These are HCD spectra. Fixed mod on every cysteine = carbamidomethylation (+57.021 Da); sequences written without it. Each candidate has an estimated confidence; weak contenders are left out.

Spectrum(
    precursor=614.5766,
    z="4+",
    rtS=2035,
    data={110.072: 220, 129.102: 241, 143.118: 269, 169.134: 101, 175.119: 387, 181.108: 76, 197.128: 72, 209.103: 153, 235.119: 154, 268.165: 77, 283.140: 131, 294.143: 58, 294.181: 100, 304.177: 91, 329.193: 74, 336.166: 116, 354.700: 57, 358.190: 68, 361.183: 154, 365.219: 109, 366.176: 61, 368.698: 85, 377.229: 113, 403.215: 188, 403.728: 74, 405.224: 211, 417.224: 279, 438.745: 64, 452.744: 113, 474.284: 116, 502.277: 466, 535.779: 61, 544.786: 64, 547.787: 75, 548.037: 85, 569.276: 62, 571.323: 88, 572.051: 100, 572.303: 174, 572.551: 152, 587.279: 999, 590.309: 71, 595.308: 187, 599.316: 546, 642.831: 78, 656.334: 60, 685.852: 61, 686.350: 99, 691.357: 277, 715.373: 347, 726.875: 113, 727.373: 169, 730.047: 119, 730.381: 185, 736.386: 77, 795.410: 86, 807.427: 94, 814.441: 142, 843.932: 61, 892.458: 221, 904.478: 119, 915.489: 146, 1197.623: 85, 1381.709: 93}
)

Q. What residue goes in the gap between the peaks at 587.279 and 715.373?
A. The residue matching the gap of 128.094 is lysine (K), residue mass 128.095.

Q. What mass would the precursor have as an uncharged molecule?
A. 2454.277 Da, found by subtracting 1.00728 from the m/z and multiplying the difference by 4.

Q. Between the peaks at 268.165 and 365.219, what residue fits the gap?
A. Spacing 97.054 -> proline (P), residue mass 97.053.

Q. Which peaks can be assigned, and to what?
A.
  175.119 y1
  361.183 y3
  587.279 y5
  294.143 y5²⁺
  715.373 y6
  358.190 y6²⁺
  814.441 y7
  915.489 y8
  1197.623 y11
  599.316 y11²⁺
  642.831 y12²⁺
  1381.709 y13
  691.357 y13²⁺
  726.875 y14²⁺
  795.410 y15²⁺
  843.932 y16²⁺
  892.458 y17²⁺
  595.308 y17³⁺
  730.047 y21³⁺
  547.787 y21⁴⁺
  572.051 y22⁴⁺
  268.165 b3
  365.219 b4
  502.277 b10²⁺
  590.309 y11-H2O²⁺
  143.118 a2
  169.134 internal-PV-CO
  181.108 internal-AH-CO
  197.128 internal-PV
  209.103 internal-AH
  235.119 internal-HP
  283.140 internal-PGQ
  294.181 internal-PPV
  405.224 internal-PVAH
  110.072 Imm-H
  548.037 y21⁴⁺ isotope
  572.303 y22⁴⁺ isotope
  572.551 y22⁴⁺ 2nd isotope
  727.373 y14²⁺ isotope
  730.381 y21³⁺ isotope

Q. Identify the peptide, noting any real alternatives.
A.
- GLPPVAHPPHAPSPGQTVKPEADR, probability 0.99